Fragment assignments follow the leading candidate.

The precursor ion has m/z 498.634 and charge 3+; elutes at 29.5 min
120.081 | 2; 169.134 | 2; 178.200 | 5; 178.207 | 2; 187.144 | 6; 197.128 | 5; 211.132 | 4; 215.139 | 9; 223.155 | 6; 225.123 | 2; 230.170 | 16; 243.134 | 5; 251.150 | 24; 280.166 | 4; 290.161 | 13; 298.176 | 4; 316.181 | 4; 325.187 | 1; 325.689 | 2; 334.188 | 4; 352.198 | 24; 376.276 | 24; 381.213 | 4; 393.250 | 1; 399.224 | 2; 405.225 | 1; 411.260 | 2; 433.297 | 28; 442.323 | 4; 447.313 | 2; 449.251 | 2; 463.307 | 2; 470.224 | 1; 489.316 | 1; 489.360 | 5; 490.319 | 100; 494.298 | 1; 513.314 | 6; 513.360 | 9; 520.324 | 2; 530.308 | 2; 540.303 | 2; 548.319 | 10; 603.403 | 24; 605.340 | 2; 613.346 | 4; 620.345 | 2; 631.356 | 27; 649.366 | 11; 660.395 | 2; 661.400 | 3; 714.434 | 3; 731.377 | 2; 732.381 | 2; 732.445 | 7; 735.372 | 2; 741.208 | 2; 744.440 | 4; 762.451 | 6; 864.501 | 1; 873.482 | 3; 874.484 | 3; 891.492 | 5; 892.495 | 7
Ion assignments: {"y1 +K(tmt)": 376.276, "y2 +G": 433.297, "y3 +G": 490.319, "y4 +L": 603.403, "y5 +E": 732.445, "b2 +HL": 251.150, "b3 +T": 352.198, "b4 +P": 449.251, "b5 +V": 548.319, "b6 +T": 649.366, "b6^2": 325.187, "b7 +L": 762.451, "b8 +E": 891.492, "y5-18": 714.434, "b3-18": 334.188, "b5-18": 530.308, "b6-18": 631.356, "b6-18^2": 316.181, "b7-18": 744.440, "b8-18": 873.482, "a2": 223.155, "a5": 520.324, "int(PV-28)": 169.134, "int(LT-28)": 187.144, "int(PV)": 197.128, "int(LT)": 215.139, "int(LE-18)": 225.123, "int(LE)": 243.134, "int(TPV-18)": 280.166, "int(TPV)": 298.176, "int(TPVT)": 399.224, "int(LTPV)": 411.260, "int(PVTLE)": 540.303, "tag ion": 230.170}
Matches: {"HLTPVTLELGGK(tmt)": "very strong"}
Modifications: a TMT 6/10/11-plex tag on K12
Elemental formula: C65[13C]4H117N16[15N]O19
Theoretical neutral mass: 1492.8816 Da
Backbone bonds with an ion: 10 of 11

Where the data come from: The biological material was derived from Mus musculus. Experimental condition: run type: fraction series; material: liver; genotype: Hlcs floxed; time: 24 h fasted; tmt mix: eGFP-injected control and iCre-injected Hlcs liver knockout; fraction: 1. The protease used was trypsin. Acquisition: HCD on Orbitrap Fusion Lumos.